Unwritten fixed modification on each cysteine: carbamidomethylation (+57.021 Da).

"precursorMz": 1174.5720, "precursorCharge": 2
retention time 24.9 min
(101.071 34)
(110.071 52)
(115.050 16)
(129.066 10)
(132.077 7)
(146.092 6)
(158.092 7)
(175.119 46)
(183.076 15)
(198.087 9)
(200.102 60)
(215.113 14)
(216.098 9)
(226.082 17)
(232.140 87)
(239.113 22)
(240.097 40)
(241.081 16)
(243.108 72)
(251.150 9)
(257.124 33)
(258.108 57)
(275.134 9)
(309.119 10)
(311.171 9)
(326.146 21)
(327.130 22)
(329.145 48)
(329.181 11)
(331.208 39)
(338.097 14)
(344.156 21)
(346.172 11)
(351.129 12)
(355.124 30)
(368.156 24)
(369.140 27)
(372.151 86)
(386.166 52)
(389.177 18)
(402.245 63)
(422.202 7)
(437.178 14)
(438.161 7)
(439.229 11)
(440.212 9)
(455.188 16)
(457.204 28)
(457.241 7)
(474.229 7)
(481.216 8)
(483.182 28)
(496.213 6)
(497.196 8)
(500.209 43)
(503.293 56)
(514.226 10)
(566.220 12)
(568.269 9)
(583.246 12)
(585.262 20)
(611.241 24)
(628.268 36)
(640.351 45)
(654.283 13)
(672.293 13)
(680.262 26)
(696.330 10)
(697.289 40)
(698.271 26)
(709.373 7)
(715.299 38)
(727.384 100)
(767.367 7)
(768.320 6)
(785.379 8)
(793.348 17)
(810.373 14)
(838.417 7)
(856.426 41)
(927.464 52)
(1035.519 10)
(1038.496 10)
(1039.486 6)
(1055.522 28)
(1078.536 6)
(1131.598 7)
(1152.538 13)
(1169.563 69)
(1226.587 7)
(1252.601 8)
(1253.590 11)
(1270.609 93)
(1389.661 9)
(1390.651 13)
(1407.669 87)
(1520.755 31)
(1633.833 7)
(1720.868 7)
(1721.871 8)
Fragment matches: 175.119 (y1), 232.140 (y2), 331.208 (y3), 402.245 (y4), 503.293 (y5), 640.351 (y6), 727.384 (y7), 856.426 (y8), 927.464 (y9), 1055.522 (y10), 1169.563 (y11), 1270.609 (y12), 1407.669 (y13), 1520.755 (y14), 1633.833 (y15), 1720.868 (y16), 115.050 (b1), 243.108 (b2), 372.151 (b3), 500.209 (b4), 628.268 (b5), 715.299 (b6), 1078.536 (b9), 158.092 (y1-17), 709.373 (y7-18), 838.417 (y8-18), 1038.496 (y10-17), 1152.538 (y11-17), 1252.601 (y12-18), 1253.590 (y12-17), 1389.661 (y13-18), 1390.651 (y13-17), 226.082 (b2-17), 355.124 (b3-17), 483.182 (b4-17), 611.241 (b5-17), 697.289 (b6-18), 698.271 (b6-17), 810.373 (b7-18), 215.113 (a2), 344.156 (a3), 198.087 (int. QS-18), 200.102 (int. QA), 216.098 (int. QS), 239.113 (int. HT), 240.097 (int. QE-18), 251.150 (int. IH), 257.124 (int. QQ), 258.108 (int. QE), 311.171 (int. QSL-18), 326.146 (int. SHT), 329.145 (int. QAE), 329.181 (int. QSL), 368.156 (int. QEQ-18), 386.166 (int. QEQ), 455.188 (int. ESHT), 457.241 (int. QQSL), 481.216 (int. HTNQ), 514.226 (int. QEQQ), 101.071 (imm Q), 110.071 (imm H), 1721.871 (y16 M+1)
Leading candidate: [Carbamyl]-AQEQQSLIHTNQAESHTAVGR
Certainty: 0.99
Alternatives: none in contention
Backbone bonds with an ion: 20 of 20
Protein match: Multimerin-1 (MMRN1, Q13201)
Residues: 284-304
Neutral mass: 2347.129 Da
Order taken from the database: none

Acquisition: Sampled organism(s): Homo sapiens. Conditions of this sample: clinical group: histologically normal; time: adult; material: platelets; extract: basic reversed-phase peptide fractionation; method: basic reversed-phase fractionation, LTQ Orbitrap Velos; fraction: 21. Digestion: trypsin. Fragmentation used: HCD.